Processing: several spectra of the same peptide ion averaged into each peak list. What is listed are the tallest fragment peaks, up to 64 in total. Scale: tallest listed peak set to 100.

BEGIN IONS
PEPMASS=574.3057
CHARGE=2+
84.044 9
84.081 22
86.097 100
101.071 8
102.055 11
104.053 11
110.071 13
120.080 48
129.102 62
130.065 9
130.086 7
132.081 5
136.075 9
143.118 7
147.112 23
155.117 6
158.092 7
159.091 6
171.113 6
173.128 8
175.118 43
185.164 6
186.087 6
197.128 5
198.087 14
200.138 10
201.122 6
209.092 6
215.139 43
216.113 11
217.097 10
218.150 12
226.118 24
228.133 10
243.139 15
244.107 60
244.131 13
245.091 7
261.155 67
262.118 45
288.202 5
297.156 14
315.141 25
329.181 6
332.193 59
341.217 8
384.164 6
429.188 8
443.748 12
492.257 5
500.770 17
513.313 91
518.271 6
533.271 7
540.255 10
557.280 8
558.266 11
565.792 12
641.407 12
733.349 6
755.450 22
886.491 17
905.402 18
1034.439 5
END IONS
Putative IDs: {"FNMNKPGALR": "near certain"}
Calculated mass: 1146.5968 Da; Intensity explained: 48%; Bond coverage: 7 of 9; Protein match: Uridylate kinase (pyrH, P0A7E9); Protein positions: 218-227; Taxon: Escherichia coli; Residues whose order the peaks leave open: P6-A8
What each peak is: 84.081 imm K-17, 86.097 imm L/I, 104.053 imm M, 120.080 imm F, 158.092 y1-17, 175.118 y1, 226.118 internal PGA, 244.107 b2-18, 245.091 b2-17, 262.118 b2, 288.202 y2, 443.748 y8^2+, 492.257 y9-17^2+, 500.770 y9^2+, 513.313 y5, 565.792 parent-17^2+, 641.407 y6, 755.450 y7, 886.491 y8

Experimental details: Source species: Escherichia coli. MS2 fragmentation method: HCD.